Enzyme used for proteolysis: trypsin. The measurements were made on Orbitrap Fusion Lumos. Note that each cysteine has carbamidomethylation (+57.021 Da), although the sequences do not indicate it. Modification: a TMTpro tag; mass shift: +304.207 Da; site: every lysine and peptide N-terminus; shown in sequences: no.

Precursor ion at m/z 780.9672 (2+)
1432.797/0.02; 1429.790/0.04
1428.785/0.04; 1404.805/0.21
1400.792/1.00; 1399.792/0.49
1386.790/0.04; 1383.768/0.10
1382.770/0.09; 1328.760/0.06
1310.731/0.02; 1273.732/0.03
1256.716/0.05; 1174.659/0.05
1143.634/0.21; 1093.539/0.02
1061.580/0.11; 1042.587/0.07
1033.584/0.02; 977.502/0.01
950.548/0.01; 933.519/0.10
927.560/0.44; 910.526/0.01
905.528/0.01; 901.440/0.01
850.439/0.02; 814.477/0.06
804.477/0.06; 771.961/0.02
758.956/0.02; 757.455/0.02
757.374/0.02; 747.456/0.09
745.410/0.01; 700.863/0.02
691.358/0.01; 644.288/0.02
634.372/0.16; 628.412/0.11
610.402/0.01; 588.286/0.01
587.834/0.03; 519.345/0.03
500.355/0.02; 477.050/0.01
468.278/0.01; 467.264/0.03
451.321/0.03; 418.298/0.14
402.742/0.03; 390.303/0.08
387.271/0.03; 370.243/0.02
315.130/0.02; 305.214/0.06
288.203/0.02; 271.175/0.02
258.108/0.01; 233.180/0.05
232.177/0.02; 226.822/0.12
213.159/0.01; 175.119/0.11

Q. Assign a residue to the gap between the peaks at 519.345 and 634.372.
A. The separation is 115.027, consistent with aspartate (D) at residue mass 115.027.

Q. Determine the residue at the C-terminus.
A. Arginine, R.

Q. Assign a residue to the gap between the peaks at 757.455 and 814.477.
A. The gap amounts to 57.022; the matching residue is glycine (G) at residue mass 57.021.

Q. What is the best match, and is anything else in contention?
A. {"ITDLGEQIVIR": 0.99}

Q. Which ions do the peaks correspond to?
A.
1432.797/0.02 ?; 1429.790/0.04 ?
1428.785/0.04 ?; 1404.805/0.21 ?
1400.792/1.00 ?; 1399.792/0.49 ?
1386.790/0.04 ?; 1383.768/0.10 ?
1382.770/0.09 ?; 1328.760/0.06 ?
1310.731/0.02 ?; 1273.732/0.03 b9+
1256.716/0.05 ?; 1174.659/0.05 b8+
1143.634/0.21 y10+; 1093.539/0.02 ?
1061.580/0.11 b7+; 1042.587/0.07 y9+
1033.584/0.02 a7+; 977.502/0.01 ?
950.548/0.01 ?; 933.519/0.10 b6+
927.560/0.44 y8+; 910.526/0.01 y8-NH3+
905.528/0.01 a6+; 901.440/0.01 ?
850.439/0.02 ?; 814.477/0.06 y7+
804.477/0.06 b5+; 771.961/0.02 prec-H2O++
758.956/0.02 ?; 757.455/0.02 y6+
757.374/0.02 ?; 747.456/0.09 b4+
745.410/0.01 ?; 700.863/0.02 ?
691.358/0.01 ?; 644.288/0.02 ?
634.372/0.16 b3+; 628.412/0.11 y5+
610.402/0.01 ?; 588.286/0.01 ?
587.834/0.03 ?; 519.345/0.03 b2+
500.355/0.02 y4+; 477.050/0.01 ?
468.278/0.01 ?; 467.264/0.03 ?
451.321/0.03 ?; 418.298/0.14 b1+
402.742/0.03 ?; 390.303/0.08 a1+
387.271/0.03 y3+; 370.243/0.02 y3-NH3+
315.130/0.02 int GEQ; 305.214/0.06 cleaved tag
288.203/0.02 y2+; 271.175/0.02 y2-NH3+
258.108/0.01 int EQ; 233.180/0.05 ?
232.177/0.02 ?; 226.822/0.12 ?
213.159/0.01 int IV; 175.119/0.11 y1+

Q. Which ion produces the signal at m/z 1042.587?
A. That peak, m/z 1042.587, is y9+: the last 9 residues (DLGEQIVIR), charge 1+.

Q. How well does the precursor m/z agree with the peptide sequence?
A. The m/z calculates to 780.9677, so the error is -0.6 ppm.

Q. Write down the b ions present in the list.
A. b1, b2, b3, b4, b5, b6, b7, b8 and b9.

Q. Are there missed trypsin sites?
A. No, none.